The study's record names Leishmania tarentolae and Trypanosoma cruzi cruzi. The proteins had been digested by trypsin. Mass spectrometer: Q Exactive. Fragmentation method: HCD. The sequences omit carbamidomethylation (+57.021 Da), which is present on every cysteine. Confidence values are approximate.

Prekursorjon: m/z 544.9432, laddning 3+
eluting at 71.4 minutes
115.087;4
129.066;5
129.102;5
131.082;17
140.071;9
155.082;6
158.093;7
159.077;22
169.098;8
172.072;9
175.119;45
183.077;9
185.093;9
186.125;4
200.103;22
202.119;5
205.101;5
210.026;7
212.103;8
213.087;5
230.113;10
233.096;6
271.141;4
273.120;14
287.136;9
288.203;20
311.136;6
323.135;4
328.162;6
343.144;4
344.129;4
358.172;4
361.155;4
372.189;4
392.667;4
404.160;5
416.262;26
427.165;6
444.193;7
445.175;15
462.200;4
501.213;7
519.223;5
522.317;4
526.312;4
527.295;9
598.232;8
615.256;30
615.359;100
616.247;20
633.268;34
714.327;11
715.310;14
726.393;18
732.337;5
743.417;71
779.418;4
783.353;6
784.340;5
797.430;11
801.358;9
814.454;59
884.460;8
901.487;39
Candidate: QTMTGNVSAQAQQLR (99%)
Chemical formula: C65H113N23O24S; Theoretical neutral mass: 1631.8050 Da; Matched intensity: 84%; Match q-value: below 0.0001; Protein's organism: Leishmania tarentolae; Precursor neutral mass: 1631.808 Da; Residues whose order the peaks leave open: Q1-T2, A11-Q12
Fragment assignments: 615.359 = y5, 743.417 = y6, 814.454 = y7, 175.119 = y1, 901.487 = y8, 633.268 = b6, 615.256 = b6-H2O, 416.262 = y3, 159.077 = int TG, 200.103 = int AQ, 288.203 = y2, 726.393 = y6-NH3, 131.082 = int TG-CO, 445.175 = b4-NH3, 273.120 = int TGN, 715.310 = b7-NH3, 714.327 = b7-H2O, 797.430 = y7-NH3, 230.113 = b2, 527.295 = y4-NH3, 172.072 = int GN, 287.136 = int SAQ, 801.358 = b8-H2O, 884.460 = y8-NH3, 212.103 = b2-H2O, 444.193 = b4-H2O, 501.213 = b5-H2O, 158.093 = y1-NH3, 233.096 = int TM, 328.162 = int QAQ, 213.087 = b2-NH3, 732.337 = b7, 202.119 = a2, 404.160 = int MTGN, 205.101 = int TM-CO, 519.223 = b5, 343.144 = b3-H2O, 372.189 = int TGNV, 344.129 = b3-NH3, 358.172 = int GNVS, 361.155 = b3, 271.141 = int GNV, 526.312 = y4-H2O, 462.200 = b4